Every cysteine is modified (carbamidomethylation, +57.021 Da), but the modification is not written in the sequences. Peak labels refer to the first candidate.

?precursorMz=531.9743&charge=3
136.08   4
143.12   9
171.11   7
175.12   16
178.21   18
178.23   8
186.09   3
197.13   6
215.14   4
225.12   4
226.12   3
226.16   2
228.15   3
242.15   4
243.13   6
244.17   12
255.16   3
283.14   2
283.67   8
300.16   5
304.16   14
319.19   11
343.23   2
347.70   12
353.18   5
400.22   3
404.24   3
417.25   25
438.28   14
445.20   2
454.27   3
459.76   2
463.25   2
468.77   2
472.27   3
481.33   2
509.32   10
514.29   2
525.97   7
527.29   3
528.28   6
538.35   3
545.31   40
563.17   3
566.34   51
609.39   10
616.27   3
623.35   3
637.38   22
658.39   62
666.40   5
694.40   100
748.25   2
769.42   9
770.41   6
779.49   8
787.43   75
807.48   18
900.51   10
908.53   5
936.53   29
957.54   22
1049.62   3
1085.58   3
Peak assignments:
694.40 b(8)+
787.43 y(6)+
658.39 y(5)+
566.34 b(6)+
545.31 y(4)+
936.53 b(10)+
417.25 y(3)+
957.54 y(8)+
637.38 b(7)+
807.48 b(9)+
175.12 y(1)+
438.28 b(4)+
304.16 y(2)+
347.70 b(8)++
319.19 b(7)++
509.32 b(5)+
609.39 a(7)+
900.51 y(7)+
769.42 y(6)-H2O+
143.12 internal-GL-CO
283.67 b(6)++
779.49 a(9)+
525.97 precursor-H2O+++
171.11 internal-GL
528.28 y(4)-NH3+
243.13 internal-LE
908.53 a(10)+
666.40 a(8)+
300.16 internal-GLE
215.14 internal-LE-CO
242.15 internal-LQ
225.12 internal-LE-H2O
255.16 b(5)++
1049.62 b(11)+
400.22 y(3)-NH3+
538.35 a(6)+
186.09 internal-GAG
527.29 y(4)-H2O+
404.24 b(9)++
228.15 b(2)+
481.33 a(5)+
459.76 b(10)-H2O++
468.77 b(10)++
Candidate peptides:
1. RAPLAGAGLELQLER [secure]
PTMs: none; Elemental formula: C69H120N22O21; Precursor mass error: +0.8 ppm; Intensity explained: 87%; Bond coverage: 12 of 14; Protein: Protein HEG homolog 1 (HEG1, F6RHB7); Protein positions: 40-54; Protein's organism: Macaca mulatta; Order taken from the database: R1-A2, P3-L4

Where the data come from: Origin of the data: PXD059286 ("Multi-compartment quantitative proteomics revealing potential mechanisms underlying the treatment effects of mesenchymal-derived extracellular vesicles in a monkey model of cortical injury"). Organism: Macaca mulatta. Conditions of this sample: material: depleted plasma; health: cortical injury of primary motor cortex; time: 14 days after injury (before second infusion). The proteins were cleaved with trypsin. Tandem mass spectra were obtained on Orbitrap Fusion Lumos by means of HCD fragmentation.